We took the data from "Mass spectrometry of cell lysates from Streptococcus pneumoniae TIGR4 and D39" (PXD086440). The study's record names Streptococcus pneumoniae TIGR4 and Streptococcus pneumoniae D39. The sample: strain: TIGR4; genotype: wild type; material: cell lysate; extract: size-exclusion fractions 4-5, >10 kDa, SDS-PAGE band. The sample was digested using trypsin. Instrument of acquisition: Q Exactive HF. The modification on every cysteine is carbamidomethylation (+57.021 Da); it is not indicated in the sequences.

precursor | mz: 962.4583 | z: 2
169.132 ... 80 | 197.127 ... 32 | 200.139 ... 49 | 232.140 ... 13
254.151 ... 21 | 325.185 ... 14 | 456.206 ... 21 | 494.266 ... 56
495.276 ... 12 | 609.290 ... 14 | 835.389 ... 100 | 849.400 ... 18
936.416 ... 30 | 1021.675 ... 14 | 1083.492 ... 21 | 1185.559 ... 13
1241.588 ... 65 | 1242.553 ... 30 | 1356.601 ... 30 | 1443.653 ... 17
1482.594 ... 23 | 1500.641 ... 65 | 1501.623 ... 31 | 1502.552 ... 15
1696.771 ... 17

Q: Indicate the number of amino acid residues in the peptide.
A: A total of 18 residues.

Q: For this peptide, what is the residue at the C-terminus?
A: Arginine, R.

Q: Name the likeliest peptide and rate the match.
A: NLPVGSDGTFTPEDYVGR (very high)

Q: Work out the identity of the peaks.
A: 232.14: y(2), 494.27: y(4), 609.29: y(5), 835.39: y(7), 1083.49: y(9), 1241.59: y(11), 1356.60: y(12), 1443.65: y(13), 1500.64: y(14), 1696.77: y(16), 325.19: b(3), 200.14: a(2), 169.13: int. PV-CO, 197.13: int. PV, 456.21: int. PVGSD

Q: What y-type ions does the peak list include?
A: y2, y4, y5, y7, y9, y11, y12, y13, y14 and y16.

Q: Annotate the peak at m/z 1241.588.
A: What appears at m/z 1241.588 is y(11), namely the last 11 residues (GTFTPEDYVGR), charge 1+.

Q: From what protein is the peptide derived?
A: Methionine--tRNA ligase (metG, P67580, Streptococcus pneumoniae), residues 339 to 356.